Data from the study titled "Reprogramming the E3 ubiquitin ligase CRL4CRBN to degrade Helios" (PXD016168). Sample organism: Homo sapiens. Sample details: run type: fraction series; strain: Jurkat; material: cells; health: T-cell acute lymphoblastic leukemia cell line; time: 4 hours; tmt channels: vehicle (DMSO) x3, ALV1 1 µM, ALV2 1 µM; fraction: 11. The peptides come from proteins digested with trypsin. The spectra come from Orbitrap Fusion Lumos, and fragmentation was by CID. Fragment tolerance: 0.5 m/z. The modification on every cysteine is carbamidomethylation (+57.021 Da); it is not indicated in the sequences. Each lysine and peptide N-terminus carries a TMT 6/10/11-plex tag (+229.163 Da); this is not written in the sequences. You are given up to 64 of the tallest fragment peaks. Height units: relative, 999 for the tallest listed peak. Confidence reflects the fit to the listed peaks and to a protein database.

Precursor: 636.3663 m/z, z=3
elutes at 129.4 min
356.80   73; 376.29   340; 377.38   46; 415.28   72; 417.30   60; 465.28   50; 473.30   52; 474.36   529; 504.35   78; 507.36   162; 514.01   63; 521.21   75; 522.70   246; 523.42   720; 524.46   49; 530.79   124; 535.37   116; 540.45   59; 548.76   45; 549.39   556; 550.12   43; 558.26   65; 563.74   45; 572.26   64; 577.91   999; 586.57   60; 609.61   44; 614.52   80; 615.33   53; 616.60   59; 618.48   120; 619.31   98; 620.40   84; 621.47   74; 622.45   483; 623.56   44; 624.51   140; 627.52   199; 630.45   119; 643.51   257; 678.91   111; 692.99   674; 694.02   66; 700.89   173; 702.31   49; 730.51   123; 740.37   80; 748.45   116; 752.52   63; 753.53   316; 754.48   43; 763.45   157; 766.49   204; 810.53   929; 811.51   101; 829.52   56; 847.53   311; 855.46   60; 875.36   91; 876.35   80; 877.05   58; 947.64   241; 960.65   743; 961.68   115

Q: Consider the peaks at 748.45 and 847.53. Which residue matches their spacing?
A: The peaks are 99.08 apart, matching valine (V) with residue mass 99.07.

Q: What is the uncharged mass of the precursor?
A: 1906.077 Da, from (m/z − 1.00728) × 3.

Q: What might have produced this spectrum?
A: GISSSSVLHGMVFK
Probability: 0.99

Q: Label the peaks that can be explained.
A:
- 577.91: b_10++
- 810.53: y_5
- 960.65: b_8
- 523.42: y_2
- 692.99: b_12++
- 549.39: b_9++
- 474.36: y_11+++ or y_6++
- 622.45: y_3
- 376.29: y_1
- 753.53: y_4
- 847.53: b_7
- 643.51: b_11++ or b_5-H2O
- 947.64: y_6
- 766.49: b_13++
- 530.79: y_7++
- 730.51: b_6-H2O
- 630.45: parent-H2O+++
- 748.45: b_6
- 961.68: b_8 M+1
- 811.51: y_5 M+1
- 829.52: b_7-H2O
- 524.46: y_2 M+1
- 623.56: y_3 M+1

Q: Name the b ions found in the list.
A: b6, b7, b8, b9, b10, b12 and b13.

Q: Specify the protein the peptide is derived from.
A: T-complex protein 1 subunit theta (CCT8, P50990), residues 211 to 224.

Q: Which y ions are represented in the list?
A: y1, y2, y3, y4, y5, y6 and y7.